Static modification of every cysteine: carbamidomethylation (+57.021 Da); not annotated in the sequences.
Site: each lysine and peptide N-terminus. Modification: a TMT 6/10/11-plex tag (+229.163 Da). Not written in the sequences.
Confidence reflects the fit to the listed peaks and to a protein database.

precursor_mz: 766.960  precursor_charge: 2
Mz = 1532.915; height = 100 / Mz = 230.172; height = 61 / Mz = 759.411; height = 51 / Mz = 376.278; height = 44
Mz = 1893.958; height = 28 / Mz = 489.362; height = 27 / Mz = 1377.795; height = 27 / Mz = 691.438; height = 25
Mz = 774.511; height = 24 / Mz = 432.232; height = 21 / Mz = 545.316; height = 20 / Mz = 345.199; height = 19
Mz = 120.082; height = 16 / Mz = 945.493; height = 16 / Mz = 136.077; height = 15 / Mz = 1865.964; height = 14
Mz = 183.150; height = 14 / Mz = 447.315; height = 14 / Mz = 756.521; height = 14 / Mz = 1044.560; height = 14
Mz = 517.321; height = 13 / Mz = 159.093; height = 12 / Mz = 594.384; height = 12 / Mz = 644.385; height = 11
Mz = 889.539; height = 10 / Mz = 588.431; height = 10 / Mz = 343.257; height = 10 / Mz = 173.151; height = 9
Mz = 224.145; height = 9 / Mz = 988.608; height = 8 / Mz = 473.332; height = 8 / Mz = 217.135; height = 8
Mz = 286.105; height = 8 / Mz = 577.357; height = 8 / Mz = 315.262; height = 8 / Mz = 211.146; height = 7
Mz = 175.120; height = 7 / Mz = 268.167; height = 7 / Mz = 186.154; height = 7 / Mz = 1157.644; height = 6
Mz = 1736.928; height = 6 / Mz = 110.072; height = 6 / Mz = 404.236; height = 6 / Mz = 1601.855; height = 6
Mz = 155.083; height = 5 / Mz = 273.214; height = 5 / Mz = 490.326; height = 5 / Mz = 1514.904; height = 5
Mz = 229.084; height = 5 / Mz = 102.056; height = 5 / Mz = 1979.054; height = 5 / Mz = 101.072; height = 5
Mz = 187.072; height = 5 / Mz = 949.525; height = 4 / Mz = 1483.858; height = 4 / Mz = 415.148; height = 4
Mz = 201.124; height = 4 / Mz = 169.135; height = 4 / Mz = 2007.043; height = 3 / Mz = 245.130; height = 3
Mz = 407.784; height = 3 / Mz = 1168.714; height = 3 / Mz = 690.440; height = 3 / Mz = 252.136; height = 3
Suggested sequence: DSIVDWVLK 0.99
PTMs: only the fixed ones
Chemical formula: C66[13C]8H119N13[15N]2O19
Monoisotopic mass: 1531.9016 Da
Intensity explained: 55%
Bonds covered: 8 of 8
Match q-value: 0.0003
From protein: Fumarate hydratase class I (fumA, Q0K8Q6)
Position in protein: 167-175
Organism: Cupriavidus necator
Precursor neutral mass: 1531.905 Da
Termini: one end was not made by the enzyme
Annotation: W immonium 159.093; cleaved tag 230.172; b1 345.199; y1 376.278; a2 404.236; b2 432.232; y2 489.362; a3 517.321; b3 545.316; y3 588.431; b4 644.385; b5 759.411; y4 774.511; y5 889.539; b6 945.493; y6 988.608; b7 1044.560; b8 1157.644; precursor 1532.915

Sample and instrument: Species: Cupriavidus necator H16. Conditions of this sample: strain: H16; material: cells. The digestion used trypsin. The instrument was Q Exactive. These are deconvoluted peaks, so an ion of higher charge, the precursor included, can appear at its 1+ m/z.